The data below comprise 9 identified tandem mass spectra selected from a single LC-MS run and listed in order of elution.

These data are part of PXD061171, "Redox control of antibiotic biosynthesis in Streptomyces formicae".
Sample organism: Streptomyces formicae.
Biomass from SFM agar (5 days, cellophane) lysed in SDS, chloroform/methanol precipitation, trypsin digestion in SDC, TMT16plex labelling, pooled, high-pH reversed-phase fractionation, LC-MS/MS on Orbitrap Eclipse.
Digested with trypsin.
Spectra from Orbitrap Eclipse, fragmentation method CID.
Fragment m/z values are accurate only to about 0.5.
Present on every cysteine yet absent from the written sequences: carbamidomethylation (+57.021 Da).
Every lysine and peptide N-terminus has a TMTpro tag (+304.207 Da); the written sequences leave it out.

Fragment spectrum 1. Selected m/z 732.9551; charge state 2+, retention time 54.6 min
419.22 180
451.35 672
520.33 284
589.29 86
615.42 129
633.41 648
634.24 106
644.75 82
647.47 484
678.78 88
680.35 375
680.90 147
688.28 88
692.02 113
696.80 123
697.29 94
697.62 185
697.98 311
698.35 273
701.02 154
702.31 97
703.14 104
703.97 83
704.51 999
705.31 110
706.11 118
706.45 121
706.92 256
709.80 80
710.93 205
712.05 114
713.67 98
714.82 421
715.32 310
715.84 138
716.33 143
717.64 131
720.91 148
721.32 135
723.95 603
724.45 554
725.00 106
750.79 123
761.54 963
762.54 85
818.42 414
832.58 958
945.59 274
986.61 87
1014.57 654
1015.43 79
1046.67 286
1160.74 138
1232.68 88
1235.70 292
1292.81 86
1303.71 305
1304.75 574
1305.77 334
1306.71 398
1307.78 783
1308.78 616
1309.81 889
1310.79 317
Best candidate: ISAAGGPGVK (0.90)
Mass error: -0.0 ppm | Bonds covered: 3 of 9 | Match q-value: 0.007 | Residues whose order the peaks leave open: I1-A4, G6-V9
Labelled peaks:
451.35 → y1
647.47 → b4
704.51 → y4 or b5
723.95 → precursor-H2O 2+
761.54 → y5
762.54 → y5 isotope
818.42 → y6
986.61 → a9
1014.57 → b9
1015.43 → b9 isotope

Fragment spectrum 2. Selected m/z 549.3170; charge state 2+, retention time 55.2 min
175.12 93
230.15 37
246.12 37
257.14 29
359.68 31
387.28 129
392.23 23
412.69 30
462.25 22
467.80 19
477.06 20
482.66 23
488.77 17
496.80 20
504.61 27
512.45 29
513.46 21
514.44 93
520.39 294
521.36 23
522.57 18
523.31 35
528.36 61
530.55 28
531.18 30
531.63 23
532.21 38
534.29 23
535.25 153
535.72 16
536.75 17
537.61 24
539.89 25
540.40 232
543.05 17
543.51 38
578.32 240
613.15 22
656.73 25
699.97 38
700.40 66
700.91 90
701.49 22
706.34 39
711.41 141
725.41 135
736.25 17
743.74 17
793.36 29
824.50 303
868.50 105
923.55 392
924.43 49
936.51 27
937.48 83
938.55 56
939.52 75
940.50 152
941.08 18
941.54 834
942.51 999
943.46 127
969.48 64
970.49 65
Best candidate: SGEFVVR (0.90)
Mass error: -0.6 ppm | Bonds covered: 5 of 6 | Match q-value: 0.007 | Residues whose order the peaks leave open: G2-E3
Labelled peaks:
175.12 → y1
257.14 → y2-NH3
392.23 → b1
520.39 → y4
521.36 → y4 isotope
540.40 → precursor-H2O 2+
578.32 → b3
706.34 → y6
725.41 → b4
824.50 → b5
923.55 → b6
924.43 → b6 isotope

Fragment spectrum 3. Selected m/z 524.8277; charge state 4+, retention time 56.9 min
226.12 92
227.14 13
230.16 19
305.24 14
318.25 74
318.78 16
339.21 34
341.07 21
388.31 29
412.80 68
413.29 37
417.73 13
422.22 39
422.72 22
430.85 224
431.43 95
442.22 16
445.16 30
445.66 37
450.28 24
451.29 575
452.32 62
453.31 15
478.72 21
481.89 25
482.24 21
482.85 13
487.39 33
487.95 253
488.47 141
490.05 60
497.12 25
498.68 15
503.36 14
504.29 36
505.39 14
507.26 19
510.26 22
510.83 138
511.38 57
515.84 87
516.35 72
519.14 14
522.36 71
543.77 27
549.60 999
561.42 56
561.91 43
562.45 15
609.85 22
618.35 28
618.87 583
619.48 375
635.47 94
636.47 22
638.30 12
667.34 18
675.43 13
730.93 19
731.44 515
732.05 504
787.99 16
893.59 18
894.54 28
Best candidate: SKPVTDPQLAK (0.99)
Mass error: -0.3 ppm | Bonds covered: 7 of 10 | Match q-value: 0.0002 | Residues whose order the peaks leave open: S1-K2, P3-V4, P7-Q8
Labelled peaks:
226.12 → y1 2+
412.80 → b2 2+
430.85 → y5 2+
451.29 → y1
452.32 → y1 isotope
488.47 → y6 2+
510.83 → b4 2+
522.36 → y2
561.42 → b5 2+
618.87 → b6 2+
635.47 → y3
636.47 → y3 isotope
731.44 → b8 2+

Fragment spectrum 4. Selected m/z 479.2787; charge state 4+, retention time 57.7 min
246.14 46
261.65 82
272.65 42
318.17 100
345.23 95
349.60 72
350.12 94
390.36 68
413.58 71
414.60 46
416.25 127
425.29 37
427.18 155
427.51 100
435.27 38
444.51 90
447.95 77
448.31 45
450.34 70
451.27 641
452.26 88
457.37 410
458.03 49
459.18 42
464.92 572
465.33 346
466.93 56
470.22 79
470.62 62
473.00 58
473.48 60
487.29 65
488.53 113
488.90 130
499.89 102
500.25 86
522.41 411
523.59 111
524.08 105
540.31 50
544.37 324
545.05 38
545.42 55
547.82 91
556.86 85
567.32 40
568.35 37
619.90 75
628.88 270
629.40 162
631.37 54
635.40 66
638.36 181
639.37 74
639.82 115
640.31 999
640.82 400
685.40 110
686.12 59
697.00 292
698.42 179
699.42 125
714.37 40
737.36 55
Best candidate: THPDLPEGQLAK (0.90)
Mass error: -0.6 ppm | Bonds covered: 6 of 11 | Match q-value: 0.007 | Residues whose order the peaks leave open: T1-P3, D4-L5, P6-E7, G8-Q9
Labelled peaks:
261.65 → y2 2+
451.27 → y1
452.26 → y1 isotope
522.41 → y2
523.59 → y2 isotope
524.08 → y7 2+
547.82 → b7 2+
635.40 → y3
638.36 → y9 2+
640.82 → b9 2+
697.00 → b10 2+
737.36 → b4-H2O

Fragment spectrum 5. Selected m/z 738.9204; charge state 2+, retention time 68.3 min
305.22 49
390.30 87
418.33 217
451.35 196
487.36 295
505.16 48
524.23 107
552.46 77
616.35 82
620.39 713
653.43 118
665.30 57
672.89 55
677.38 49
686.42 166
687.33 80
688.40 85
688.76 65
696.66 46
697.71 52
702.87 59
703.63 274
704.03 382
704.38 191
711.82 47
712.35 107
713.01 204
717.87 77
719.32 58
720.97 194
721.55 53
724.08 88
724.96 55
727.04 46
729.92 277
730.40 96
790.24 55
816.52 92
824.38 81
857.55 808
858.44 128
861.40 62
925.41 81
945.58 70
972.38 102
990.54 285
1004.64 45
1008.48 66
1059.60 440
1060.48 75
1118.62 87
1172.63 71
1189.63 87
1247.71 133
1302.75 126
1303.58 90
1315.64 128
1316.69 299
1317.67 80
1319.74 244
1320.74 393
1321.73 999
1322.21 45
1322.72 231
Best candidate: LSDGLAEGAALR (0.99)
Mass error: -0.4 ppm | Bonds covered: 8 of 11 | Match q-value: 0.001 | Residues whose order the peaks leave open: S2-D3, L5-A6, G8-A9
Labelled peaks:
390.30 → a1
418.33 → b1
487.36 → y5 or b2-H2O
616.35 → y6
620.39 → b3
677.38 → b4
729.92 → precursor-H2O 2+
857.55 → y9
858.44 → y9 isotope
861.40 → b6
990.54 → b7
1059.60 → y11
1060.48 → y11 isotope
1118.62 → b9
1172.63 → b10-NH3
1189.63 → b10
1302.75 → b11
1303.58 → b11 isotope

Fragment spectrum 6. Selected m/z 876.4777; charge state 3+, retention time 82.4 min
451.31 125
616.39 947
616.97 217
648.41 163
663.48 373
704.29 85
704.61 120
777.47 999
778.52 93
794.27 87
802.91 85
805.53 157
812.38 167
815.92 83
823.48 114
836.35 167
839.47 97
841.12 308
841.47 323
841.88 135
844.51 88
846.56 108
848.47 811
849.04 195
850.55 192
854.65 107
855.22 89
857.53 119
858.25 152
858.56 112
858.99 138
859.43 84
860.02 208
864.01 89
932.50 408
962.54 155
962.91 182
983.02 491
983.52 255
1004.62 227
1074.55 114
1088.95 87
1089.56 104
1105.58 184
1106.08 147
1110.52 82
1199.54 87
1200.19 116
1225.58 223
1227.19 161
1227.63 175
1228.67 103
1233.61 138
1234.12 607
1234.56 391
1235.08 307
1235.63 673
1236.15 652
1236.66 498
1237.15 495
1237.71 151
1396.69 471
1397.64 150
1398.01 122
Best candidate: LGNDLDFTTDARPEDVLK (0.90)
Mass error: +0.5 ppm | Bonds covered: 7 of 17 | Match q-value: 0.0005 | Residues whose order the peaks leave open: G2-D4, L5-D6, F7-D10, A11-R12, P13-D15, V16-L17
Labelled peaks:
451.31 → y1
616.39 → y8 2+
663.48 → y3
704.29 → b4
812.38 → b12 2+
848.47 → y12 2+
932.50 → b6
962.91 → y14 2+
983.02 → b15 2+
1004.62 → y6
1089.56 → b17 2+
1105.58 → y17 2+
1396.69 → b10
1397.64 → b10 isotope

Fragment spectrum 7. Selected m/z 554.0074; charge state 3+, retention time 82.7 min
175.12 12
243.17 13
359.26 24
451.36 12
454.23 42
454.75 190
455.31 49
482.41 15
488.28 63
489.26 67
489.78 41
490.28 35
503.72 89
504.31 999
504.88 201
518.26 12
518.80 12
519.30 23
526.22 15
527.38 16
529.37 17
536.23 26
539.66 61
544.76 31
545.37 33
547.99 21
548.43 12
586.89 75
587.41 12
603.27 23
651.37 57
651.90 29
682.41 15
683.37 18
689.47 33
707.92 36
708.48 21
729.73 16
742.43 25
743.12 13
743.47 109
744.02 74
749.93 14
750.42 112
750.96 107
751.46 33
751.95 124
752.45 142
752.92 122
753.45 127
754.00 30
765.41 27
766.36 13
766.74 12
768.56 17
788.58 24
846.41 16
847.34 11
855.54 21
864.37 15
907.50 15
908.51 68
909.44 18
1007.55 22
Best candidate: LTLGVIRDELAR (0.90)
Mass error: -0.0 ppm | Bonds covered: 8 of 11 | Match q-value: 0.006 | Residues whose order the peaks leave open: L1-T2, L3-G4, I6-R7
Labelled peaks:
359.26 → y3
488.28 → y4
519.30 → b2
586.89 → b8 2+
603.27 → y5
651.37 → b9 2+
689.47 → b4
707.92 → b10 2+
742.43 → y6-NH3
743.47 → b11 2+
788.58 → b5

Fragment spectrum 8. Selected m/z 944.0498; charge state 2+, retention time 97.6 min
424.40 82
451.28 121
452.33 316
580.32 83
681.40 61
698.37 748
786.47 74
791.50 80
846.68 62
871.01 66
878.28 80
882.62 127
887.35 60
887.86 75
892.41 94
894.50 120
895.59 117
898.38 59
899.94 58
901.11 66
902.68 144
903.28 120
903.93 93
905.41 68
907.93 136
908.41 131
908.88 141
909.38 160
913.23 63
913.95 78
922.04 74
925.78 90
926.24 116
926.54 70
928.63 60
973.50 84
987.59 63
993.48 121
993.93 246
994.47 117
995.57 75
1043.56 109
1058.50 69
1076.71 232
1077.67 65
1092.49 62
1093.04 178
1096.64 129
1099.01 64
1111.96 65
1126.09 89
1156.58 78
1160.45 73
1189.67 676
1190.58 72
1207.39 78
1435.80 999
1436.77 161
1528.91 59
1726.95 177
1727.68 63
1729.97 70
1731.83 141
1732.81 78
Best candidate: FPELTLAIPPSELR (0.90)
Mass error: +0.7 ppm | Bonds covered: 6 of 13 | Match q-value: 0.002 | Residues whose order the peaks leave open: P2-L4, P9-R14
Labelled peaks:
424.40 → a1
452.33 → b1
681.40 → y6-NH3
698.37 → y6
791.50 → b4
882.62 → y8
892.41 → b5
987.59 → b6-H2O
1058.50 → b7-H2O
1076.71 → b7
1077.67 → b7 isotope
1096.64 → y10
1189.67 → b8
1190.58 → b8 isotope
1435.80 → y13
1436.77 → y13 isotope

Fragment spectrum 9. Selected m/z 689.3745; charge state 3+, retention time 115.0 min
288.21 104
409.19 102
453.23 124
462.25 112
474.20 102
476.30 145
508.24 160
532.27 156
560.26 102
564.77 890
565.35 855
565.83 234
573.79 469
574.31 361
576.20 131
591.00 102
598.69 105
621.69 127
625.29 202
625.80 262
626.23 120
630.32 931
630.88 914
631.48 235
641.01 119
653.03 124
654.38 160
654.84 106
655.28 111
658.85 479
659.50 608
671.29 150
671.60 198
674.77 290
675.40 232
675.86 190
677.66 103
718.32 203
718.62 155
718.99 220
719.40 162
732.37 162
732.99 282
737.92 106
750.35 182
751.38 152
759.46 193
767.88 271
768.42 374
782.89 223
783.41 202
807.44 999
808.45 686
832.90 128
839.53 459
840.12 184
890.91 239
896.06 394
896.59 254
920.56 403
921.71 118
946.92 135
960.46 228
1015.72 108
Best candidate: GADAVVESILGFAEDLR (0.99)
Mass error: +0.0 ppm | Bonds covered: 7 of 16 | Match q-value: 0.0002 | Residues whose order the peaks leave open: G1-V5, E7-I9, F12-A13, E14-D15, L16-R17
Labelled peaks:
288.21 → y2
532.27 → y4
564.77 → b9-H2O 2+
573.79 → b9 2+
625.29 → y11 2+
630.32 → b10 2+
658.85 → b11 2+
674.77 → y12 2+
718.32 → b5
732.37 → b12 2+ or y6-H2O
750.35 → y6
768.42 → b13 2+
807.44 → y7
920.56 → y8
921.71 → y8 isotope